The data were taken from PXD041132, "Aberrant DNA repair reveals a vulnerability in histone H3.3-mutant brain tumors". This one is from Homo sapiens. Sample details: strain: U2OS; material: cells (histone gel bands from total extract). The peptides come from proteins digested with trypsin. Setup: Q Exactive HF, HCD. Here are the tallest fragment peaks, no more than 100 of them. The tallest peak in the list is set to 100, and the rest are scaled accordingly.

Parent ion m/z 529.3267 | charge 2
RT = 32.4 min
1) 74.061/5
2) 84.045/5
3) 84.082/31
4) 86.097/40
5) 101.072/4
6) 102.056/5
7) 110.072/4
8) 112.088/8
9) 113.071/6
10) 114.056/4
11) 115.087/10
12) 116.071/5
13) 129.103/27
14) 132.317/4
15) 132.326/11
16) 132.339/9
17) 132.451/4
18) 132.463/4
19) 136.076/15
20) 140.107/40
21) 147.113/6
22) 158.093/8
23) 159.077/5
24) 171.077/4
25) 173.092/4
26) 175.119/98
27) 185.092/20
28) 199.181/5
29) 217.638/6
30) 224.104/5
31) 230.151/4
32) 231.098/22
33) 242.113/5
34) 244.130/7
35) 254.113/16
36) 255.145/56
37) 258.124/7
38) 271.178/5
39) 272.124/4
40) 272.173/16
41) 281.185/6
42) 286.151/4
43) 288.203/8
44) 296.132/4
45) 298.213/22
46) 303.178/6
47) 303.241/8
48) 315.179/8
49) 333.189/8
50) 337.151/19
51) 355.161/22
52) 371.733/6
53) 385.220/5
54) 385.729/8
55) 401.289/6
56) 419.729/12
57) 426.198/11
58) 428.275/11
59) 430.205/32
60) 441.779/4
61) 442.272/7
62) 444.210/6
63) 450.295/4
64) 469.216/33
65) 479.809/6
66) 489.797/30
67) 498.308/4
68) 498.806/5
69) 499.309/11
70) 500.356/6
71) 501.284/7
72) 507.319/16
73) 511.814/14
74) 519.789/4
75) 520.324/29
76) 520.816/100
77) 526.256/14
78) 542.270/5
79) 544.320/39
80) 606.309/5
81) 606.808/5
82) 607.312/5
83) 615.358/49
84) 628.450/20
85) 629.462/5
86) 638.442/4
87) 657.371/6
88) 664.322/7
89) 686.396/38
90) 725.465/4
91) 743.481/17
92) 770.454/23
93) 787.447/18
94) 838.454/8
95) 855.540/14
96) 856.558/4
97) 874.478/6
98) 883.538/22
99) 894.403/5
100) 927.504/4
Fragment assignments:
m/z 74.061: imm T
m/z 84.082: imm K-NH3
m/z 86.097: imm L/I
m/z 112.088: imm R-NH3
m/z 158.093: y1-NH3
m/z 159.077: b2
m/z 175.119: y1
m/z 271.178: y2-NH3
m/z 288.203: y2
m/z 315.179: b3
m/z 385.729: b7^2+
m/z 401.289: y3
m/z 430.205: b4
m/z 441.779: y7-NH3^2+
m/z 442.272: b8^2+
m/z 450.295: y7^2+
m/z 500.356: y4
m/z 520.324: precursor-H2O^2+
m/z 520.816: precursor-NH3^2+
m/z 628.450: y5
m/z 657.371: b6
m/z 725.465: y6-H2O
m/z 743.481: y6
m/z 770.454: b7
m/z 855.540: a8
m/z 883.538: b8
Putative IDs:
  GTRDKVLIR: secure
Mods: none; Theoretical neutral mass: 1056.6404 Da; Precursor mass error: -1.4 ppm; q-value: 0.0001; Observed mass: 1056.639 Da